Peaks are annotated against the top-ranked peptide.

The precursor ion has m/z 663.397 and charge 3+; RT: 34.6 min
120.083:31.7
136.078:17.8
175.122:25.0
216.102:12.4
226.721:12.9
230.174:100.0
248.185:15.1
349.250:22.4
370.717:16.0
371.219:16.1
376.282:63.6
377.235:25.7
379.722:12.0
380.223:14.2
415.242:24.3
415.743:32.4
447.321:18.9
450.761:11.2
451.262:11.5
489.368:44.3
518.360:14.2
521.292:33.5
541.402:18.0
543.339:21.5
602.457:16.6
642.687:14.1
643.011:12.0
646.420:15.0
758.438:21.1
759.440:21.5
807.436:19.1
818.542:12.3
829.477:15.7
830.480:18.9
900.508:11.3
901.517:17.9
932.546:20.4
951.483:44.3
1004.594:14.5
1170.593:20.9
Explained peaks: 230.174 = cleaved tag; 376.282 = y1; 489.368 = y2; 543.339 = b3; 758.438 = b5; 602.457 = y3; 829.477 = b6; 900.508 = b7
Best match: [TMT6plex]-ELASQAAAEANTLLK[TMT6plex], confident, 99%
Mods: a TMT 6/10/11-plex tag on the N-terminus and a TMT 6/10/11-plex tag on K15
Theoretical neutral mass: 1987.1356 Da
Share of listed intensity explained: 32%
Backbone bonds with an ion: 7 of 14
Order not shown by the fragments: E1-A3, S4-Q5, A8-T12
Apparently also in the isolation window: [TMT6plex]-VLVFEDAPSGVQAAK[TMT6plex] (3+), giving 447.321 = y2; 518.360 = y3; 541.402 = b3; 646.420 = y4; 932.546 = b6

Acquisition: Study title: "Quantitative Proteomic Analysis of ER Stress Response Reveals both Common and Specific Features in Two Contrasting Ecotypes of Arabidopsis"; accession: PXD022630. Sample: Arabidopsis thaliana. Experimental condition: material: whole seedlings. For digestion, trypsin was used. Setup: Q Exactive, HCD.